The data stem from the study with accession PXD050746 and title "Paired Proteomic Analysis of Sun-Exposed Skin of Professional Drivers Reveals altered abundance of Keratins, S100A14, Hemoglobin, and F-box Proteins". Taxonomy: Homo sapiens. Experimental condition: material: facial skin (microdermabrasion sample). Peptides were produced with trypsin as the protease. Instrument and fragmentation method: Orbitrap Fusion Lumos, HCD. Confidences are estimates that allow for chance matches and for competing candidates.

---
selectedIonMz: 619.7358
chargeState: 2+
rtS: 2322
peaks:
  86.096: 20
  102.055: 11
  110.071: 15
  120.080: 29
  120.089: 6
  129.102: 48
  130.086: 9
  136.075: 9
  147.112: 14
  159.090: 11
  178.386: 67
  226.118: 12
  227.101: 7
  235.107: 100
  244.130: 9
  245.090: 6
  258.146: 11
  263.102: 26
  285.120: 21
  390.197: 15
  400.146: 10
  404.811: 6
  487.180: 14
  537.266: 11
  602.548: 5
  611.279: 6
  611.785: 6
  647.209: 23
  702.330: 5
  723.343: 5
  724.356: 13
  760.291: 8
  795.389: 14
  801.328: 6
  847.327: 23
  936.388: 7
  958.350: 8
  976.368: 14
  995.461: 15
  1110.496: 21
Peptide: DFESLC(+57.02)SDHE
P(correct): 0.99
Could also be: none found
Mods: carbamidomethylation on C6
Precursor mass error: +1.1 ppm
Share of listed intensity explained: 49%
Bonds covered: 7 of 9
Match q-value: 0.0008
Taxon: Homo sapiens
Measured neutral mass: 1237.457 Da
Cleavage: one end was not made by the enzyme
Residues whose order the peaks leave open: D1-F2, H9-E10
Peak annotations: 86.10 (immonium L/I), 102.06 (immonium E), 110.07 (immonium H), 120.08 (immonium F), 235.11 (a2), 245.09 (b2-H2O), 263.10 (b2), 285.12 (y2), 400.15 (y3), 487.18 (y4), 647.21 (y5), 760.29 (y6), 847.33 (y7), 958.35 (y8-H2O), 976.37 (y8)